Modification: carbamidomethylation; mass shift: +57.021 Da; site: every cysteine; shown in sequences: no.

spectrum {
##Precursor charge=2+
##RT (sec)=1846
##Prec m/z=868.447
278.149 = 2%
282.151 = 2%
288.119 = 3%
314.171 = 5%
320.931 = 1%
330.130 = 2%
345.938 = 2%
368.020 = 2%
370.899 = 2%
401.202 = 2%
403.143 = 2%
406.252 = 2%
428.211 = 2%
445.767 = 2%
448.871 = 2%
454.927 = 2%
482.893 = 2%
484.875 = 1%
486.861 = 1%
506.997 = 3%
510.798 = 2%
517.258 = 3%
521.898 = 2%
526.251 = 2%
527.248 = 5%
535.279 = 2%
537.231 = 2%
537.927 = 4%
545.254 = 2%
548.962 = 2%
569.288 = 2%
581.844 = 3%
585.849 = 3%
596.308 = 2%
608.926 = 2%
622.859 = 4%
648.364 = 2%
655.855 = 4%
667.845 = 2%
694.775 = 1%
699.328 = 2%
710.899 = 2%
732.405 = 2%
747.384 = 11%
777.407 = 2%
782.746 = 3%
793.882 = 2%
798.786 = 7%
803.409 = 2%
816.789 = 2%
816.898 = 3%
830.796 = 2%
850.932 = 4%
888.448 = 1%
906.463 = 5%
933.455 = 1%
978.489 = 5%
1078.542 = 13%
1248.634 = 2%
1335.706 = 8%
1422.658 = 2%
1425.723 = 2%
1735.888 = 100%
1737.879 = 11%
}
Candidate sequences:
  IEASSGLTAEEIEKMK, probability 0.99
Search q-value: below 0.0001
Protein: Chaperone protein DnaK (dnaK, A5FGL1)
Residues: 495-510
Organism: Flavobacterium johnsoniae
Precursor neutral mass: 1734.879 Da
Matched peaks:
- y9, 1078.542
- y14++, 747.384
- y12, 1335.706
- y7, 906.463
- b3, 314.171
- b6-H2O, 527.248
- a6, 517.258
- internal EAS, 288.119
- y11, 1248.634
- y3, 406.252
- y10++, 596.308
- y6, 777.407
- y2, 278.149
- b4, 401.202
- y5, 648.364
- internal AEE, 330.130
- b6, 545.254
- y7-H2O, 888.448

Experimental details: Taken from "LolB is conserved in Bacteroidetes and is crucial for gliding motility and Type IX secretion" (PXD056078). This sample is of Flavobacterium johnsoniae origin. The digestion used trypsin. Instrument for these spectra: timsTOF Pro.